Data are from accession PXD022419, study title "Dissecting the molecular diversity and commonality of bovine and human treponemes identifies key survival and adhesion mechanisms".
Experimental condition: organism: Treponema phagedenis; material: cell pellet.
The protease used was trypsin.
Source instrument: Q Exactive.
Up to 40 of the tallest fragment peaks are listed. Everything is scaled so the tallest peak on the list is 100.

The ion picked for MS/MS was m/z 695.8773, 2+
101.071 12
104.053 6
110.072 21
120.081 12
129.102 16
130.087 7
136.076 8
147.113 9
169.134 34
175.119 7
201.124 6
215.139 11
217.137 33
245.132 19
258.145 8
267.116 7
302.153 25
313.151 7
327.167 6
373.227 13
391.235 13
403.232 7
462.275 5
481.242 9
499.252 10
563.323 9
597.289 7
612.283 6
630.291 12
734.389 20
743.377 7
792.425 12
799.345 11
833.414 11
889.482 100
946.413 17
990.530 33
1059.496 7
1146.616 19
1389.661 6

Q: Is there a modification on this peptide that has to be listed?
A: No, none.

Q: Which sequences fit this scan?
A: LMGVTPGTATAMIK [almost certain]

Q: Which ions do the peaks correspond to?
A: 889.482 (y9), 990.530 (y10), 217.137 (a2), 302.153 (b3), 245.132 (b2), 1146.616 (y12), 129.102 (y1-H2O), 391.235 (y3), 373.227 (y3-H2O), 792.425 (y8), 499.252 (PGTATA internal), 563.323 (y5), 147.113 (y1), 258.145 (GVT internal), 130.087 (y1-NH3), 104.053 (immonium M), 327.167 (PGTA internal), 201.124 (VT internal), 462.275 (y4)

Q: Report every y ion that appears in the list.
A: y1, y3, y4, y5, y8, y9, y10 and y12.

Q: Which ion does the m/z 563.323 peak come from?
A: The peak at m/z 563.323 is the ion y5, which here means the last 5 residues (TAMIK), charge 1+.

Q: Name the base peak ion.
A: The peak at m/z 889.482 belongs to y9, i.e. the last 9 residues (PGTATAMIK), charge 1+.